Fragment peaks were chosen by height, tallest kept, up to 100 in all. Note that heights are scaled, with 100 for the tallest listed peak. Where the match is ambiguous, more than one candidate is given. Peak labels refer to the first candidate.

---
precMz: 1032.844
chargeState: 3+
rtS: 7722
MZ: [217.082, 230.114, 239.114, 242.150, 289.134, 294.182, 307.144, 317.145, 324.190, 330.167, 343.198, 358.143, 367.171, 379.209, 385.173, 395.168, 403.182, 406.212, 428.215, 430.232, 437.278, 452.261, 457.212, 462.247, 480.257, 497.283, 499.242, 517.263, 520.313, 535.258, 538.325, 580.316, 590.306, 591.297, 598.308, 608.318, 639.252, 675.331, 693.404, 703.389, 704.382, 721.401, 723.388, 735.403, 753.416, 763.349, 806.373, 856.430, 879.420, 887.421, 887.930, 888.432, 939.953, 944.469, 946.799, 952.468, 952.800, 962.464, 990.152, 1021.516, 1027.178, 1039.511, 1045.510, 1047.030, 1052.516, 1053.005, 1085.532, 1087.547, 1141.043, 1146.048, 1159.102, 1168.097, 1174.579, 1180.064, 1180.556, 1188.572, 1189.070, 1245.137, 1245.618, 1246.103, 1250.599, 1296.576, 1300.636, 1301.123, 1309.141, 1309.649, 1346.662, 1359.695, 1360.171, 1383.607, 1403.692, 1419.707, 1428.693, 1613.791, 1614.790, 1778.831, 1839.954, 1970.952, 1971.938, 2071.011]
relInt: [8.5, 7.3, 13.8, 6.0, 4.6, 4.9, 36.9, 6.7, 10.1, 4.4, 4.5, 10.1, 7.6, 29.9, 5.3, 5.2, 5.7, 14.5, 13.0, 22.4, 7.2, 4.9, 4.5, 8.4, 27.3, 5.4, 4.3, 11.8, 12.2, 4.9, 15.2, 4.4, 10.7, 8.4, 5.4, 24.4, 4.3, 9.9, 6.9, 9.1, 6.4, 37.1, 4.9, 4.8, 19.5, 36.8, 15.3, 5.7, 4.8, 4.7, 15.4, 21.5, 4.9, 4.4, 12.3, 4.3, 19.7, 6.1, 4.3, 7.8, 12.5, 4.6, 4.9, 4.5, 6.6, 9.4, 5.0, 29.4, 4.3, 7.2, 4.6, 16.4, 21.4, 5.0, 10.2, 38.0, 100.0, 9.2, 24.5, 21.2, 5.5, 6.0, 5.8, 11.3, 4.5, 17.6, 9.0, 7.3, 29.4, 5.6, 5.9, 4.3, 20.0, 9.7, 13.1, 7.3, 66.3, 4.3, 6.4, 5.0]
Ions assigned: b2 = 242.15; y2-18 = 289.13; y2 = 307.14; int TQL = 343.20; int PME = 358.14; int QHT = 367.17; b3 = 379.21; y3 = 406.21; a4 = 452.26; int PMEV = 457.21; b4-18 = 462.25; b4 = 480.26; y4 = 535.26; b5-18 = 590.31; b5-17 = 591.30; b5 = 608.32; a6 = 693.40; b6-18 = 703.39; b6-17 = 704.38; b6 = 721.40; y6 = 763.35; y24^3+ = 952.47; parent-17^3+ = 1027.18; y20-17^2+ = 1180.06; y20-17^2+ 13C = 1180.56; y20^2+ = 1188.57; y20^2+ 13C = 1189.07; y10 = 1250.60; y22-17^2+ = 1300.64; y22^2+ = 1309.14; y15 = 1778.83
First choice: IQHTQLPC[Carbamidomethyl]LQVGNSNRPNYLPMEVC[Carbamidomethyl]K
Posterior probability: 0.90
Close rivals: none
Molecular formula: C132H214N40O40S3 | Calculated mass: 3095.5103 Da | Matched intensity: 40% | Precursor neutral mass: 3095.510 Da

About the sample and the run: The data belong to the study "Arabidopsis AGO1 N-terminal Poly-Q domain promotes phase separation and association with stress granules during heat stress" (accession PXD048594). The sample analysed here came from Arabidopsis thaliana. Conditions of this sample: material: seedlings, GFP immunoprecipitate. Protein digestion was performed with trypsin. Acquired on Q Exactive Plus.